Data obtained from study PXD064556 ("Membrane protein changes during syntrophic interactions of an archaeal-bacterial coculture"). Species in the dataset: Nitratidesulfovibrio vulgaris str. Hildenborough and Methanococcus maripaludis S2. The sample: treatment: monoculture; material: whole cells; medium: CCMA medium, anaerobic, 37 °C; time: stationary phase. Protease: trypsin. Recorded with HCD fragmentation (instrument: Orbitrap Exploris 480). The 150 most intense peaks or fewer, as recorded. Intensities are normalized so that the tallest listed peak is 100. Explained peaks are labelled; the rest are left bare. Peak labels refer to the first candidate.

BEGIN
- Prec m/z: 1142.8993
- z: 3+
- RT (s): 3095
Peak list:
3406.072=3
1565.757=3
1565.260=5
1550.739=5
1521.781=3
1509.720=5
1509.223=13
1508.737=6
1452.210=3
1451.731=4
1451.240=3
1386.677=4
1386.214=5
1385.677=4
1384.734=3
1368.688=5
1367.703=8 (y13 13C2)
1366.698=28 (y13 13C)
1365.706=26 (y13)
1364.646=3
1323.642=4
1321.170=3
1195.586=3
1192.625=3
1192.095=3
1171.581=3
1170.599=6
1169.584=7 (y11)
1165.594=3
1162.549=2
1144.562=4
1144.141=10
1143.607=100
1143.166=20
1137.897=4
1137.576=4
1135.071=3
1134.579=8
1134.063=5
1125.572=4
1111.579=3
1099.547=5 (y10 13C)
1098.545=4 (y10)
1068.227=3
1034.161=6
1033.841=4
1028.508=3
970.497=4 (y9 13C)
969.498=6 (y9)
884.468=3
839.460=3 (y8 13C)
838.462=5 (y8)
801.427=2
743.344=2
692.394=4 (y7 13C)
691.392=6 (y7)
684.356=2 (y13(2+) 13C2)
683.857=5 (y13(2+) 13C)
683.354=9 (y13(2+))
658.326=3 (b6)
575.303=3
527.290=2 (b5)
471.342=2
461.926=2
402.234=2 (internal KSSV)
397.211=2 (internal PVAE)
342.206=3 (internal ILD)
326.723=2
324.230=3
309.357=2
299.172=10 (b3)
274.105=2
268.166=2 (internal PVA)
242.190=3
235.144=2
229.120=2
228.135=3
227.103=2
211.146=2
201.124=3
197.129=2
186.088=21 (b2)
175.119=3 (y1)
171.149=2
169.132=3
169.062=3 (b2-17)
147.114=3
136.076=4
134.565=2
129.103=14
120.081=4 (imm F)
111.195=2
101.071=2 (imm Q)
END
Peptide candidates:
* GQILDMEQEGDMSIIKSSVPVAEMFGFAGAIR, fairly high, 90%
Calculated monoisotopic mass: 3425.6669 Da
Precursor mass error: +2.7 ppm
Intensity explained: 34%
Bonds covered: 11 of 31
Protein: Elongation factor 2 (fusA, Q6LXI2)
Protein positions: 656-687
Taxon: Methanococcus maripaludis
Neutral mass: 3425.676 Da